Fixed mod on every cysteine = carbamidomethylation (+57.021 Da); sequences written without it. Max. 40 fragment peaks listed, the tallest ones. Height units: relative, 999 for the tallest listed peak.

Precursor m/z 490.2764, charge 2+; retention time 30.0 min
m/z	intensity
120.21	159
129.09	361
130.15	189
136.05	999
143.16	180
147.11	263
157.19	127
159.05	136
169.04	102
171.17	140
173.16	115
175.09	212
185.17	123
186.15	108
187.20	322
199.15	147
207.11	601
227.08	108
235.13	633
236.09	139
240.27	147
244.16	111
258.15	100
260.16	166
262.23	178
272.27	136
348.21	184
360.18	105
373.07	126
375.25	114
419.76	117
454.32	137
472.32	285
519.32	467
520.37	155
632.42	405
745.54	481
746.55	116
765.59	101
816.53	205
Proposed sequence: YALIGSIDK - very high, 99%
Modified residues: none
Chemical formula: C45H74N10O14
Mass error: -0.4 ppm
Share of listed intensity explained: 49%
Backbone bonds with an ion: 7 of 8
Neutral mass: 978.538 Da
Residues whose order the peaks leave open: G5-S6
Annotated peaks: 129.09 (y1-H2O); 147.11 (y1); 207.11 (a2); 235.13 (b2); 244.16 (y2-H2O); 260.16 (y5 2+); 262.23 (y2); 348.21 (b3); 375.25 (y3); 519.32 (y5); 520.37 (y5 isotope); 632.42 (y6); 745.54 (y7); 746.55 (y7 isotope); 816.53 (y8)

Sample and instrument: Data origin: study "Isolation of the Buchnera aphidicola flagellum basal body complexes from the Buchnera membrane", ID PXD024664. Material from Buchnera aphidicola str. APS (Acyrthosiphon pisum) was analysed. Experimental condition: strain: APS (symbiont of Acyrthosiphon pisum); material: Buchnera cells isolated from pea aphids; host: Acyrthosiphon pisum line LSR1, 4th instar. Protease: trypsin. The peptides were measured on Orbitrap Fusion. Fragment m/z values are accurate only to about 0.5.